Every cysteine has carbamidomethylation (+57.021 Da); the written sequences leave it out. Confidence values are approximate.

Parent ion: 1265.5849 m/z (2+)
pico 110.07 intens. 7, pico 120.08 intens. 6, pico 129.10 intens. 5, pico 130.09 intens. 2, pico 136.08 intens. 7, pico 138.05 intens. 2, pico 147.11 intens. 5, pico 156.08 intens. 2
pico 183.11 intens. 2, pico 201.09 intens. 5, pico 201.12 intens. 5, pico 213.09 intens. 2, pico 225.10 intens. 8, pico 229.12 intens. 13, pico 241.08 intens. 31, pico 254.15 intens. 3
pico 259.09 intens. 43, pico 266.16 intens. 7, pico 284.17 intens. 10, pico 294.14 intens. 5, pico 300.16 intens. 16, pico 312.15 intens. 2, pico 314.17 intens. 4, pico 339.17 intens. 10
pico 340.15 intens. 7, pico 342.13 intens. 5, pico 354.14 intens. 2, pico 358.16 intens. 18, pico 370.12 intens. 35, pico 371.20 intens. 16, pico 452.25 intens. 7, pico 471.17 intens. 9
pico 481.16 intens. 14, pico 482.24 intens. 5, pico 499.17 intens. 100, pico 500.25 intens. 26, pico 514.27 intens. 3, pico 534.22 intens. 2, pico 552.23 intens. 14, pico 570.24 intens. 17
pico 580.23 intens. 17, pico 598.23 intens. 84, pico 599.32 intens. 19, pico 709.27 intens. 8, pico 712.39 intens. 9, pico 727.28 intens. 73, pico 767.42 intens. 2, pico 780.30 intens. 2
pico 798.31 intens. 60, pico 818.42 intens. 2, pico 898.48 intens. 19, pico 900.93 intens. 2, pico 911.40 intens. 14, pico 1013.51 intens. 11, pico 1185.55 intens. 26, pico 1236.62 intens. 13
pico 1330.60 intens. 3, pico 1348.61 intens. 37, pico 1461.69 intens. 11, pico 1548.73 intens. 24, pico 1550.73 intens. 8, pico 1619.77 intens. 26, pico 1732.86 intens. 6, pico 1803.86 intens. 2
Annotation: 110.07 -> immonium H | 129.10 -> y1-H2O | 130.09 -> y1-NH3 | 136.08 -> immonium Y | 147.11 -> y1 | 183.11 -> SI-H2O internal | 201.09 -> EA internal | 201.12 -> SI internal | 213.09 -> a2 | 225.10 -> SH internal | 229.12 -> EV internal | 241.08 -> b2 | 259.09 -> EE internal | 266.16 -> y2-H2O | 284.17 -> y2 | 300.16 -> VEA internal | 314.17 -> EAL internal | 340.15 -> EEV-H2O internal | 342.13 -> a3 | 354.14 -> ESH internal | 358.16 -> EEV internal | 370.12 -> b3 | 371.20 -> y3 | 471.17 -> a4 | 481.16 -> b4-H2O | 482.24 -> y4-H2O | 499.17 -> b4 | 500.25 -> y4 | 514.27 -> DWLV internal | 570.24 -> a5 | 580.23 -> b5-H2O | 598.23 -> b5 | 599.32 -> y5 | 709.27 -> b6-H2O | 712.39 -> y6 | 727.28 -> b6 | 780.30 -> b7-H2O | 798.31 -> b7 | 898.48 -> y7 | 911.40 -> b8 | 1013.51 -> y8 | 1185.55 -> y10 | 1330.60 -> y11-H2O | 1348.61 -> y11 | 1461.69 -> y12 | 1548.73 -> y13 | 1619.77 -> y14 | 1732.86 -> y15
Candidates: {"(pyro)-QEEEVEALASIYGDDWLVESHK": "99%"}
PTMs: cyclisation to pyroglutamate on the N-terminus
Formula: C112H164N26O41
Calculated monoisotopic mass: 2529.1547 Da
Intensity explained: 91%
Bond coverage: 19 of 21
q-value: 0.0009
Protein's organism: Spodoptera frugiperda

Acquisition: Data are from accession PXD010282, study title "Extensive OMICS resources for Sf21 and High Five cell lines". Species in the dataset: Spodoptera frugiperda and Trichoplusia ni. Conditions of this sample: strain: Sf21; material: cells; extract: tryptic peptides, high pH reversed-phase prefractionated; method: MaxQuant Andromeda peak list, HCD FTMS. Enzyme used for proteolysis: trypsin. The software merged each recognised isotope cluster into one peak at charge 1.